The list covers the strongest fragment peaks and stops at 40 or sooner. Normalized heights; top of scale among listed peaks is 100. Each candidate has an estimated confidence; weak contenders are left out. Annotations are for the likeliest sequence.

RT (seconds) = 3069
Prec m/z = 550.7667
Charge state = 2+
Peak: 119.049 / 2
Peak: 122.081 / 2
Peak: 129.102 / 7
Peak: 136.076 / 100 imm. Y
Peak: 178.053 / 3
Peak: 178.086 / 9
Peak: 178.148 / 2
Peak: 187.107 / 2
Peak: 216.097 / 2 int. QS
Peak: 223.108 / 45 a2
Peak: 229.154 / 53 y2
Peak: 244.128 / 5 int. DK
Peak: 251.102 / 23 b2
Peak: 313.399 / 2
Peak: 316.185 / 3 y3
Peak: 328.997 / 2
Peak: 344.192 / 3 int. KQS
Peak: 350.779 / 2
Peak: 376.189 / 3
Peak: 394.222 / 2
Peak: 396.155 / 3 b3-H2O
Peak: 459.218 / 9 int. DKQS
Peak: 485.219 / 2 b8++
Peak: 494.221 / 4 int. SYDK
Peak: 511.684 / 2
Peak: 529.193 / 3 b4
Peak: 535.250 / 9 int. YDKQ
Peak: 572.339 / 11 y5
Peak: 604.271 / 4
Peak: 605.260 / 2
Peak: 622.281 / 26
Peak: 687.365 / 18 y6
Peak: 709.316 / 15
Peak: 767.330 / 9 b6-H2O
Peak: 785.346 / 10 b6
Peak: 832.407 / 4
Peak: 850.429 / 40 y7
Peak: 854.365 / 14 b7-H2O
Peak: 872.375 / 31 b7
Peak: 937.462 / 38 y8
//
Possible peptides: {"YSYDKQSPL": "99%"}
Matched intensity: 83% | Backbone bonds with an ion: 7 of 8 | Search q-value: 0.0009 | Protein match: SET domain-containing protein 9 (SETD9, Q8NE22) | Residues: 265-273 | Organism: Homo sapiens | Neutral mass: 1099.519 Da

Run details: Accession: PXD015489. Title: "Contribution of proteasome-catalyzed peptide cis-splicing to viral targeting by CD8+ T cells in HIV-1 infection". The sample was sourced from Homo sapiens. Conditions of this sample: strain: CD4.221 HLA-C*03:03 transfectant; material: B cell line cells; treatment: HIV-1 NL4-3 infection; extract: HLA class I-bound peptides (W6/32 immunoprecipitation). Take into account that no protease digestion was applied to these peptides. For these measurements the instrument was Orbitrap Fusion Lumos.